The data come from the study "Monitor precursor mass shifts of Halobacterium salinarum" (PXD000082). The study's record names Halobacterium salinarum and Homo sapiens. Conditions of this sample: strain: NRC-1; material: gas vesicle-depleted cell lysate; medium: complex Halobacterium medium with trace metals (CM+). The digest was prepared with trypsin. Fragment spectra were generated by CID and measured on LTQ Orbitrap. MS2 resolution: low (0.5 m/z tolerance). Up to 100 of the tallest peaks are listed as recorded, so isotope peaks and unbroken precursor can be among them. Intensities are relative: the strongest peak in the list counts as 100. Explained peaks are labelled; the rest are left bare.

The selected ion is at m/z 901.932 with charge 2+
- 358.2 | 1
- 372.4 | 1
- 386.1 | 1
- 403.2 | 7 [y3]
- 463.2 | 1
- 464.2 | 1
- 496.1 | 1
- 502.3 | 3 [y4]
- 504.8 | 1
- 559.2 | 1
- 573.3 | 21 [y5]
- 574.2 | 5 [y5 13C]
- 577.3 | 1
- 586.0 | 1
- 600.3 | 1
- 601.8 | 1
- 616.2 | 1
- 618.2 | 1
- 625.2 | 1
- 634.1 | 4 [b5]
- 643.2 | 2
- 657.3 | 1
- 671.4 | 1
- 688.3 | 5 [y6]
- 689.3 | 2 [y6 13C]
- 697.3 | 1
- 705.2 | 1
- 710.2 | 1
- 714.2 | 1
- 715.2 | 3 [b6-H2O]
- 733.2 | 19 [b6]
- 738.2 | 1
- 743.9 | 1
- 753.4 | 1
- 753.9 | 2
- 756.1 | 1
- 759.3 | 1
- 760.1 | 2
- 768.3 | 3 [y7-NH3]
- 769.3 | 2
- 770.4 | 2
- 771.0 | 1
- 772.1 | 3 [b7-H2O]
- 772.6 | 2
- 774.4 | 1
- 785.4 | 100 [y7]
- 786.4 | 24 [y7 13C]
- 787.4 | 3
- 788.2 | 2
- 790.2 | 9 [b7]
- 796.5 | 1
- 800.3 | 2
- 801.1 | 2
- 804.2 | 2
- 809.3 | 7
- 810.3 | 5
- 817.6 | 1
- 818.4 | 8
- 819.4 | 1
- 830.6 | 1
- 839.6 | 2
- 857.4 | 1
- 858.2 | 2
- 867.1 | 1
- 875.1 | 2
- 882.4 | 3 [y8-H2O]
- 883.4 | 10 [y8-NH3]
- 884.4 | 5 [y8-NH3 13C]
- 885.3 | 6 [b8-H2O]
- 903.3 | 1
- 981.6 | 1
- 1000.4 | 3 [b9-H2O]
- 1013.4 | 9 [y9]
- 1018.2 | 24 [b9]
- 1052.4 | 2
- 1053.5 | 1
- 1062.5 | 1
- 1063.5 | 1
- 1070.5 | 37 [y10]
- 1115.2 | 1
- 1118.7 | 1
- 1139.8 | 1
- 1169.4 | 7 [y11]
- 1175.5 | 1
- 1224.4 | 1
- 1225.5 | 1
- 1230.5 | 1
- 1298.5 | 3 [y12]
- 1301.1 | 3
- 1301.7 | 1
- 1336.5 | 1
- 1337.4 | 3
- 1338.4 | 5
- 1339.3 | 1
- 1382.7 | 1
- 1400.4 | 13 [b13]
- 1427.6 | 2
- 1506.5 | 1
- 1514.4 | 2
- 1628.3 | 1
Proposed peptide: DFLEEVGLDPDAVNNR
Confidence: very strong, 99%
Other contenders: -
Modifications: none | Molecular formula: C77H119N21O29 | Calculated mass: 1801.8483 Da | Bond coverage: 9 of 15 | Neutral mass: 1801.849 Da | Stretches of unproven order: D1-E4, L8-D9, N14-R16